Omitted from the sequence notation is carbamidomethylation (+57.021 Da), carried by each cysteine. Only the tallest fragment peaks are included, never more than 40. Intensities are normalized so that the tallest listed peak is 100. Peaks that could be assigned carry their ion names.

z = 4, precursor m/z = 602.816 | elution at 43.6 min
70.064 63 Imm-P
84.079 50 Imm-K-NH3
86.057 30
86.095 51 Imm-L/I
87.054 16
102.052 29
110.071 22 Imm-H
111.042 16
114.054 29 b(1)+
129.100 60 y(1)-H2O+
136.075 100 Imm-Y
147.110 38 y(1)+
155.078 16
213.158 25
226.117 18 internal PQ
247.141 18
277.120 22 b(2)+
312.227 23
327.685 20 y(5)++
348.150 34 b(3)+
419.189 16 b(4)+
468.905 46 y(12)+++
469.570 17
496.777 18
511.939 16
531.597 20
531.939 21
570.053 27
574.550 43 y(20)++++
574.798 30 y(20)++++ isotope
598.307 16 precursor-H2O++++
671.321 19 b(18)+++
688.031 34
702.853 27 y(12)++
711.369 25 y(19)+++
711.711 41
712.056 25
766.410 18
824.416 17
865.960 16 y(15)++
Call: [Acetyl]-AYAAMKPTKPGLEEPQEQIHK
How sure: very likely
Calculated monoisotopic mass: 2407.2206 Da
Intensity explained: 64%
Bond coverage: 9 of 20

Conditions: The sample analysed here came from Morus alba. Sample conditions: material: suspension culture cells; extract: total protein, phenol extraction, tryptic digest. The protease used was trypsin. The mass spectrometer used was 6550 iFunnel Q-TOF LC/MS, with CID as the fragmentation method.